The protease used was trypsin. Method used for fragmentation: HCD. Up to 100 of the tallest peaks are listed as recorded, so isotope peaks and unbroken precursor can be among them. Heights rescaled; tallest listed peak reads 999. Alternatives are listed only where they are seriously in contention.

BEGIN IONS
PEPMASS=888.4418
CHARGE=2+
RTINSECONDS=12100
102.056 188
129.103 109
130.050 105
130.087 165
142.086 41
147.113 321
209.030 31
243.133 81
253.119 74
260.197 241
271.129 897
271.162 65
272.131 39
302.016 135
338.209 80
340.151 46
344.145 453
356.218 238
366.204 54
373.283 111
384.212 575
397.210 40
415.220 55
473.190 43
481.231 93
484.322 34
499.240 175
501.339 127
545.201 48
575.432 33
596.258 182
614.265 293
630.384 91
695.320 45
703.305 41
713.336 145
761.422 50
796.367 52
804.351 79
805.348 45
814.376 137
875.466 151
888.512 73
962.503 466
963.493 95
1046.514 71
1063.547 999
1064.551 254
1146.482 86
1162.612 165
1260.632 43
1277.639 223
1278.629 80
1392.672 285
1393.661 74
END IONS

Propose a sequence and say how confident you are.
[+27.9949]-LELDDVTSNMEQIIK, 0.85; alternatively other, 0.15

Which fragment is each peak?
102.056: immonium E; 129.103: y1-H2O; 130.087: y1-NH3; 142.086: b1; 147.113: y1; 243.133: a2; 253.119: b2-H2O; 260.197: y2; 271.129: b2; 272.131: b2 M+1; 344.145: int LDD; 356.218: a3; 366.204: b3-H2O; 373.283: y3; 384.212: b3; 473.190: int ELDD; 481.231: b4-H2O; 499.240: b4; 501.339: y4; 596.258: b5-H2O; 614.265: b5; 630.384: y5; 695.320: b6-H2O; 713.336: b6; 761.422: y6; 796.367: b7-H2O; 814.376: b7; 875.466: y7; 962.503: y8; 1046.514: y9-NH3; 1063.547: y9; 1064.551: y9 M+1; 1162.612: y10; 1277.639: y11; 1392.672: y12

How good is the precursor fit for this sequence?
That is an error of +1.8 ppm, since the calculated m/z is 888.4402.

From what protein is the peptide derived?
Myosin-6 (MYH6, P13533), residues 1228 to 1242 (not unique: other genes encoding it, 1).